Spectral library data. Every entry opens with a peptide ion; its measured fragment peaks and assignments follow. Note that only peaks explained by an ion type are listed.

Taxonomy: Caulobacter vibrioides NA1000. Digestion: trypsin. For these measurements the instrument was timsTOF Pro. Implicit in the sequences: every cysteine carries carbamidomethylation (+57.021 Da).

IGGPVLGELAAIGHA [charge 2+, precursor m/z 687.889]
- 227.113 | 3 y2
- 284.134 | 17 y3
- 310.211 | 5 internal PVL
- 311.170 | 12 internal GGPV
- 396.260 | 43 a5
- 397.217 | 7 y4
- 424.256 | 54 b5
- 468.255 | 17 y5
- 509.345 | 26 a6
- 519.321 | 4 b6-H2O
- 537.342 | 5 b6
- 539.293 | 32 y6
- 652.373 | 14 y7
- 723.396 | 15 b8
- 781.422 | 19 y8
- 838.442 | 100 y9
- 951.526 | 34 y10
- 1050.592 | 4 y11
- 1147.649 | 37 y12
- 1204.666 | 10 y13
- 1374.780 | 45 precursor
How sure: 99%

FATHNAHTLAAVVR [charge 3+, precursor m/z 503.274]
- 219.115 | 5 b2
- 239.115 | 8 internal TH
- 252.110 | 6 internal HN
- 257.162 | 16 y2-NH3
- 353.159 | 6 internal THN
- 373.260 | 6 y3
- 424.194 | 12 internal ATHN
- 433.764 | 5 y8++
- 440.706 | 11 b8++
- 444.294 | 27 y4
- 515.329 | 100 y5
- 553.244 | 8 b5-H2O
- 594.836 | 17 y11++
- 624.291 | 12 b6-H2O
- 628.413 | 61 y6
- 642.295 | 27 b6
- 680.878 | 6 y13++
- 729.460 | 48 y7
- 751.358 | 23 a7
- 779.356 | 18 b7
- 848.504 | 10 y8-H2O
- 862.399 | 11 b8-H2O
- 866.518 | 23 y8
- 937.563 | 9 y9
- 1033.594 | 18 y10-H2O
- 1051.596 | 8 y10
- 1170.647 | 22 y11-H2O
- 1271.701 | 8 y12-H2O
- 1289.710 | 23 y12
- 1507.817 | 14 precursor
How sure: 99%

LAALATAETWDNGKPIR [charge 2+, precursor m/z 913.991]
- 256.168 | 3 b3
- 341.254 | 2 a4
- 357.210 | 1 internal ALAT
- 369.250 | 5 b4
- 385.256 | 9 y3
- 440.288 | 2 b5
- 513.348 | 4 y4
- 523.327 | 4 b6-H2O
- 541.331 | 1 b6
- 570.369 | 2 y5
- 594.360 | 3 b7-H2O
- 612.374 | 3 b7
- 684.415 | 6 y6
- 694.352 | 2 y12++
- 741.415 | 2 b8
- 786.418 | 3 y14++
- 842.461 | 2 b9
- 857.448 | 1 y16++
- 857.955 | 2 y16++ M+1
- 985.515 | 4 y8
- 1086.577 | 6 y9
- 1197.594 | 2 y10-H2O
- 1215.617 | 2 y10
- 1387.704 | 5 y12
- 1458.735 | 6 y13
- 1642.865 | 7 y15
- 1826.973 | 100 precursor
How sure: 99%

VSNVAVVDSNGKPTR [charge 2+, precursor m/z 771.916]
- 283.138 | 2 b3-H2O
- 301.154 | 7 b3
- 443.263 | 7 a5
- 454.223 | 5 b5-NH3
- 471.256 | 9 b5
- 553.291 | 3 b6-NH3
- 558.335 | 7 y5
- 570.322 | 5 b6
- 572.314 | 6 y11++
- 669.396 | 8 b7
- 678.860 | 3 y13++
- 722.372 | 2 y14++
- 759.408 | 14 y7
- 762.908 | 2 precursor-H2O++
- 874.436 | 10 y8
- 973.512 | 9 y9
- 1072.582 | 8 y10
- 1143.602 | 36 y11
- 1242.668 | 3 y12
- 1542.821 | 100 precursor
How sure: 99%

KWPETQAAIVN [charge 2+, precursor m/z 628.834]
- 232.130 | 7 y2
- 298.153 | 5 b2-NH3
- 355.235 | 4 internal AAIV
- 399.226 | 5 y4-NH3
- 456.212 | 7 internal PETQ
- 513.275 | 6 b9++
- 527.243 | 17 internal PETQA
- 541.276 | 6 b4
- 598.285 | 30 internal PETQAA
- 624.320 | 4 b5-H2O
- 770.383 | 10 b6
- 824.400 | 6 b7-NH3
- 841.420 | 46 b7
- 884.461 | 18 a8
- 894.449 | 8 b8-H2O
- 895.430 | 4 b8-NH3
- 912.458 | 100 b8
- 942.495 | 11 y9
- 1025.542 | 90 b9
- 1124.612 | 37 b10
How sure: 99%